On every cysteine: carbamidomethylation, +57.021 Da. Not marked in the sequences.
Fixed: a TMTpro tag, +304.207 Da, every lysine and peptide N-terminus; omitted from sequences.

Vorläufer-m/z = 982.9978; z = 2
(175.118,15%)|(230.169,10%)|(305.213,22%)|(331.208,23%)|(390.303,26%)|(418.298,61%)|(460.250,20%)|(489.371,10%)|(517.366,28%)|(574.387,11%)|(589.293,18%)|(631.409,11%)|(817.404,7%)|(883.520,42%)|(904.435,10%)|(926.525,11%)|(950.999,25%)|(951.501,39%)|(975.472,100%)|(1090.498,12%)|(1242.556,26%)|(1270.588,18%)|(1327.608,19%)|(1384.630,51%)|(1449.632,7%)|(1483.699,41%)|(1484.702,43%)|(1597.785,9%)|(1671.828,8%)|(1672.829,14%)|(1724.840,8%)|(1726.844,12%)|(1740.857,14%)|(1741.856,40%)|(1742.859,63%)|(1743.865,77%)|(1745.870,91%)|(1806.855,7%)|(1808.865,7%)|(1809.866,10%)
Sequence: LVGGPM(ox)DASVEEEGVR
Confidence: near certain
Next best: nothing close
Theoretical neutral mass: 1963.9845 Da | Error: -1.8 ppm | Bond coverage: 12 of 15 | Source protein: Cystatin-C (CST3, P01034) | Location: 35-50 | Species: Homo sapiens | Measured neutral mass: 1963.981 Da | Stretches of unproven order: P5-M6, V10-E11, G14-V15
Marked peaks: 175.118 [y1] | 331.208 [y3] | 460.250 [y4] | 589.293 [y5] | 817.404 [y7] | 904.435 [y8] | 975.472 [y9] | 1090.498 [y10] | 418.298 [b1] | 517.366 [b2] | 574.387 [b3] | 631.409 [b4] | 1270.588 [y12-CH4SO] | 1327.608 [y13-CH4SO] | 1384.630 [y14-CH4SO] | 1483.699 [y15-CH4SO] | 926.525 [b7-CH4SO] | 390.303 [a1] | 489.371 [a2] | 950.999 [precursor-CH4SO 2+] | 305.213 [tag ion] | 951.501 [precursor-CH4SO 2+ isotope] | 1484.702 [y15-CH4SO isotope]

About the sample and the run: In terms of species, the sample is from Homo sapiens. Proteins were digested with trypsin.